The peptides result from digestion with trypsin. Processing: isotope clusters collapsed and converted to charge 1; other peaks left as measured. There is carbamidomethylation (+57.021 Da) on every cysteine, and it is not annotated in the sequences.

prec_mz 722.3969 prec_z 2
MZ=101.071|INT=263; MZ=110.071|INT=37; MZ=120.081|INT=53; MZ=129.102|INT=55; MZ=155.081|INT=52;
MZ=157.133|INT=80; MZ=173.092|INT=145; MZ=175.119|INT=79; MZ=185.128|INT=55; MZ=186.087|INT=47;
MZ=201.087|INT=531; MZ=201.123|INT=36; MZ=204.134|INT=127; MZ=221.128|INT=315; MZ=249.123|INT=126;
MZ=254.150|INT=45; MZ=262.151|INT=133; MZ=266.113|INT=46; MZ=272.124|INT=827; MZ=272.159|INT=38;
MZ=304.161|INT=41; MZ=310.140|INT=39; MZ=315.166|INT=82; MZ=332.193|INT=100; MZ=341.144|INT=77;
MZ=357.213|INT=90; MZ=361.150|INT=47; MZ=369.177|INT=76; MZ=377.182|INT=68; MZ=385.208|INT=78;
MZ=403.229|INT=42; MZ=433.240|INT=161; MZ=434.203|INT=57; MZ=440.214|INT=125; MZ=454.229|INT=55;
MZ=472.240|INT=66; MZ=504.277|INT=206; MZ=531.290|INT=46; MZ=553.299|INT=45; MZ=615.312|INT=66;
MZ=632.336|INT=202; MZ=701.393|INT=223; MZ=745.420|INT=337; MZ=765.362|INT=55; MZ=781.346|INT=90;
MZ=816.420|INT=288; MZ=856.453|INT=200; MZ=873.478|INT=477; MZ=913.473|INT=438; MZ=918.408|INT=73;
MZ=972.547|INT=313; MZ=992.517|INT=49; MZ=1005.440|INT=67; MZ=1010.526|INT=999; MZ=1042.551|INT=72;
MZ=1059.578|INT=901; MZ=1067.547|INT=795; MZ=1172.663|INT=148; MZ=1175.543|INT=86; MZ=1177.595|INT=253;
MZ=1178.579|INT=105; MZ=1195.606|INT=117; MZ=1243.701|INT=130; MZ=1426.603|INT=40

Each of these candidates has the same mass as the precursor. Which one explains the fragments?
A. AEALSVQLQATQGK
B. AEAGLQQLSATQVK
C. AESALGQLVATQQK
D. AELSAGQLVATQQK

The answer is A, AEALSVQLQATQGK.

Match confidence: firm, 99%
Ion assignments: 204.134 -> y2; 332.193 -> y3; 433.240 -> y4; 504.277 -> y5; 632.336 -> y6; 745.420 -> y7; 873.478 -> y8; 972.547 -> y9; 1059.578 -> y10; 1172.663 -> y11; 1243.701 -> y12; 201.087 -> b2; 272.124 -> b3; 385.208 -> b4; 472.240 -> b5; 129.102 -> y1-H2O; 315.166 -> y3-NH3; 615.312 -> y6-NH3; 856.453 -> y8-NH3; 1042.551 -> y10-NH3; 454.229 -> b5-H2O; 553.299 -> b6-H2O; 173.092 -> a2; 357.213 -> a4; 157.133 -> internal AL-CO; 185.128 -> internal AL; 186.087 -> internal QG; 201.123 -> internal LS; 254.150 -> internal ALS-H2O; 272.159 -> internal ALS; 101.071 -> imm Q